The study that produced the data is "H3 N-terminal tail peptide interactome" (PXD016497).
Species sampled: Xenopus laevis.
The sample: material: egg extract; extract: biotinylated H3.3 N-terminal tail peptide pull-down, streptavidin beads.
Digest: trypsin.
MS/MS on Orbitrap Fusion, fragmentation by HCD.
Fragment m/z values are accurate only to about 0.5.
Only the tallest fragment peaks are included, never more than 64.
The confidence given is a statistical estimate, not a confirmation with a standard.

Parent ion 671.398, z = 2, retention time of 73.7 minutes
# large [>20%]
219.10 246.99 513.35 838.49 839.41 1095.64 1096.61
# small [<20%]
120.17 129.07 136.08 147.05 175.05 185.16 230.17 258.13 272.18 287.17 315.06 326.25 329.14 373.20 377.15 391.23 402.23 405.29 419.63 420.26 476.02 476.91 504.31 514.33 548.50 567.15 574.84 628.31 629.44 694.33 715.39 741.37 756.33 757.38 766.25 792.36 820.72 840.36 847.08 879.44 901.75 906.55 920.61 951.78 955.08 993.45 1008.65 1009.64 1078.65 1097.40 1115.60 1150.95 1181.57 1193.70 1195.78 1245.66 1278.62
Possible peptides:
  FVSGLPIDIKPR [leaning]
  FVSGLPLDIKPR [doubtful]
Measured neutral mass: 1340.781 Da
Peak identities for the first candidate: 175.05 = y1+; 219.10 = a2+; 246.99 = b2+; 272.18 = y2+; 373.20 = b4-H2O+; 391.23 = b4+; 419.63 = y7++; 504.31 = b5+; 513.35 = y4+; 514.33 = y4+ iso1; 548.50 = y10++; 628.31 = y5+; 629.44 = y5+ iso1; 741.37 = y6+; 838.49 = y7+; 839.41 = y7+ iso1; 1008.65 = y9+; 1009.64 = y9+ iso1; 1078.65 = y10-NH3+; 1095.64 = y10+; 1096.61 = y10+ iso1